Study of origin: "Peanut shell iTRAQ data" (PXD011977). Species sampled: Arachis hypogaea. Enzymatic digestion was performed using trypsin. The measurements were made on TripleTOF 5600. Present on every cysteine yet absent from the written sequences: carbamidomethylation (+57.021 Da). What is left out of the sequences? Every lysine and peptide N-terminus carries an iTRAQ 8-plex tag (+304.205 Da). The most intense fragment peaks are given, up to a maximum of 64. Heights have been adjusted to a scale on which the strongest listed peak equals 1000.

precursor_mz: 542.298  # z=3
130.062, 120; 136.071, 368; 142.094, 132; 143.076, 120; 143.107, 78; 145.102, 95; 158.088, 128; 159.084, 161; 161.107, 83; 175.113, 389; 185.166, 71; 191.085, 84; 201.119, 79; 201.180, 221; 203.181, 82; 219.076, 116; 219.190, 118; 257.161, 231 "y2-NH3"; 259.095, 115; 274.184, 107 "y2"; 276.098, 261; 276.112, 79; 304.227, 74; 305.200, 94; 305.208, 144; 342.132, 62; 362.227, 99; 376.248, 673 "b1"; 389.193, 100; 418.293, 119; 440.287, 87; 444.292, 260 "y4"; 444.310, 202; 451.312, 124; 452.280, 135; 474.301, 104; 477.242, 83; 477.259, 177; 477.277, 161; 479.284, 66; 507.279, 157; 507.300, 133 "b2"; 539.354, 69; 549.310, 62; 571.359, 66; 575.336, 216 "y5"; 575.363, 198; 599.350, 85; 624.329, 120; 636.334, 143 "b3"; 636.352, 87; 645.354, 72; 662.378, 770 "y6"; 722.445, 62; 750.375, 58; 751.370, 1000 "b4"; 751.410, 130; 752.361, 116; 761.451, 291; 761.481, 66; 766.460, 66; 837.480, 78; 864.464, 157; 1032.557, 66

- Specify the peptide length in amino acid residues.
  It has 12 residues.

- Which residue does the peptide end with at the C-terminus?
  It is arginine (R).

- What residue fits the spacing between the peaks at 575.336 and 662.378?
  Peak-to-peak difference 87.042; matches serine (S), residue mass 87.032.

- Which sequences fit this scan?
  AMEDLVSMGLVR - 0.99

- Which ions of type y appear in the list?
  y2, y4, y5 and y6.

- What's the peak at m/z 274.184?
  Assignment for m/z 274.184: y2, i.e. the last 2 residues (VR), charge 1+.

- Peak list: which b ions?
  b1, b2, b3 and b4.